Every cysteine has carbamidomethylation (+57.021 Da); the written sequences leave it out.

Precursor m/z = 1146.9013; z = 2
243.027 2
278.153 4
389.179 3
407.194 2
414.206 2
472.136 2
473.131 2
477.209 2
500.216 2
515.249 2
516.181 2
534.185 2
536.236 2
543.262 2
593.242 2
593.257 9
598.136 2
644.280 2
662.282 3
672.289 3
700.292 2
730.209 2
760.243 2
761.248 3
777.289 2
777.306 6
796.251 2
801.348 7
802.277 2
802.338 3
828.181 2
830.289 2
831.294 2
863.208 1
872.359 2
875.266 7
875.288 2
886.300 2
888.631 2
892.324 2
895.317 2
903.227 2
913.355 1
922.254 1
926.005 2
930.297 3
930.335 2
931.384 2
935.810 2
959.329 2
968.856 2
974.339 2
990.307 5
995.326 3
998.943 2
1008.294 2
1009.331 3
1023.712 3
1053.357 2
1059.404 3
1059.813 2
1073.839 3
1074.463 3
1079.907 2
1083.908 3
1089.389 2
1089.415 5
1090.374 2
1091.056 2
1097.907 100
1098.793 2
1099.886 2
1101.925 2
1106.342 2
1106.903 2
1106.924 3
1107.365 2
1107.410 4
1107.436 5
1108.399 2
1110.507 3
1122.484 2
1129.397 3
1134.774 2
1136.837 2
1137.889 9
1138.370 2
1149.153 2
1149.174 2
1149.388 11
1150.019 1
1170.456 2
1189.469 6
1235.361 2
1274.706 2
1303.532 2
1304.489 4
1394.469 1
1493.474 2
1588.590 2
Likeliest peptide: RGAEEEEEEEDDDS(ph)GEEMK
ID confidence: 0.99
Theoretical neutral mass: 2291.7897 Da; Share of listed intensity explained: 50%; Bond coverage: 13 of 18; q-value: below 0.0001; Precursor neutral mass: 2291.788 Da
Fragment assignments: 278.153 -> y2, 407.194 -> y3, 536.236 -> y4, 593.257 -> y5, 760.243 -> y6, 875.288 -> y7, 990.307 -> y8, 414.206 -> b4, 543.262 -> b5, 672.289 -> b6, 801.348 -> b7, 1059.404 -> b9, 1073.839 -> b18++, 389.179 -> y3-H2O, 662.282 -> y6-H3PO4, 777.306 -> y7-H3PO4, 892.324 -> y8-H3PO4, 1394.469 -> y12-H3PO4, 913.355 -> b8-NH3, 1170.456 -> b10-H2O, 830.289 -> b15-H3PO4++, 959.329 -> b17-H3PO4++, 1097.907 -> parent-H3PO4++, 1137.889 -> parent-H2O++, 1138.370 -> parent-NH3++

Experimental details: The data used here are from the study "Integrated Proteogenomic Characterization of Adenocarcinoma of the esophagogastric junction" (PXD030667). Source organism: Homo sapiens. The peptides come from proteins digested with trypsin. Spectra were acquired on autoflex.